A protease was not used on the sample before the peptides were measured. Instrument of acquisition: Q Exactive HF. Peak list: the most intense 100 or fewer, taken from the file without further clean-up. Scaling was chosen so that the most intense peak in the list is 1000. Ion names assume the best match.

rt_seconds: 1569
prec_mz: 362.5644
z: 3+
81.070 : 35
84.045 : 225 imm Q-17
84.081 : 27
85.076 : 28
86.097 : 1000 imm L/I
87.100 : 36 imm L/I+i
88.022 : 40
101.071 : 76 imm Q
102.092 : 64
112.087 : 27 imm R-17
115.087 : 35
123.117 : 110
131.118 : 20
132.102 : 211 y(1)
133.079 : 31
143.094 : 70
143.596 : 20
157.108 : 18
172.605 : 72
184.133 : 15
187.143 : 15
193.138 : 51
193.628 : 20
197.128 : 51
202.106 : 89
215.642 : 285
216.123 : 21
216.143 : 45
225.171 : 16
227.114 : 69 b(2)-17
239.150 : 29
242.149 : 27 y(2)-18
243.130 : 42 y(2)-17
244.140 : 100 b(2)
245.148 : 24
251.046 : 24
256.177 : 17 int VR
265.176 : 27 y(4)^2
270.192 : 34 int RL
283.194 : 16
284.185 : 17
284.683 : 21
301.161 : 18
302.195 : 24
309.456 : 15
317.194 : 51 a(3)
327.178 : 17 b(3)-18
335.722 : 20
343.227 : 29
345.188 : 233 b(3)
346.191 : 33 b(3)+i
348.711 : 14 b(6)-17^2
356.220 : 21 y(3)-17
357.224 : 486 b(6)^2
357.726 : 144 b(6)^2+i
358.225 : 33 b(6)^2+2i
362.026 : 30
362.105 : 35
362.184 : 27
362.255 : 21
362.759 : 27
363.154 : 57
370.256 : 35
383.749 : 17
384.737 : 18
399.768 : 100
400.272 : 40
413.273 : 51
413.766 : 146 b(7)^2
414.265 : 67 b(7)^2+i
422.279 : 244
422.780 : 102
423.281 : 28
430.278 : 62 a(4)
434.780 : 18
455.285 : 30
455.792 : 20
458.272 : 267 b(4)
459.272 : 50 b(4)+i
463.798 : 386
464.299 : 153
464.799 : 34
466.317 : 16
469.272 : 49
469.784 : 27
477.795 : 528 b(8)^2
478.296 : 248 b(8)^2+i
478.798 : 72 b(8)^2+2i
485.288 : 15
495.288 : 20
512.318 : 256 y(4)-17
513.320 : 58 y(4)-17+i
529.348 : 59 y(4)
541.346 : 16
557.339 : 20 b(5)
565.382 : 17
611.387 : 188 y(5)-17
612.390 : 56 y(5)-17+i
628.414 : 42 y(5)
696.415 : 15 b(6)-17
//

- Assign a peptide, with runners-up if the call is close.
  SRTLVRLQL, very high, 99%

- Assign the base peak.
  The peak at m/z 86.097 is imm L/I: the immonium ion of leucine or isoleucine.

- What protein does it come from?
  Ras-related protein Rab-32 (RAB32, Q13637), residues 71 to 79.

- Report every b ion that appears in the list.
  b2, b3, b4, b5, b6, b7 and b8.